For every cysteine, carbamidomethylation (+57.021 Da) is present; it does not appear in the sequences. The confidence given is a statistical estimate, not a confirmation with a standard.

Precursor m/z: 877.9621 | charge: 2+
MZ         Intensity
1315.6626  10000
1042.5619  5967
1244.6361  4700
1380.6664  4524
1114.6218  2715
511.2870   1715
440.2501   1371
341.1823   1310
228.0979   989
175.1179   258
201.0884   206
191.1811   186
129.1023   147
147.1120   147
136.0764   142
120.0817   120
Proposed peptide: [+27.9949]-AQLVAMAPIKDEWVR 40%; alternatively other 60%
Labelled peaks: 175.1179 y1 | 228.0979 b2 | 341.1823 b3 | 440.2501 b4 | 511.2870 b5 | 1042.5619 y8 | 1244.6361 y10 | 1315.6626 y11

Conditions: Taxonomy: Chlamydomonas reinhardtii. The sample: material: cells, membrane-enriched pellet; treatment: UV-B; time: 16 h; medium: High Salt Medium. Proteolytic enzyme: trypsin. The experiment used Q Exactive HF as its mass spectrometer.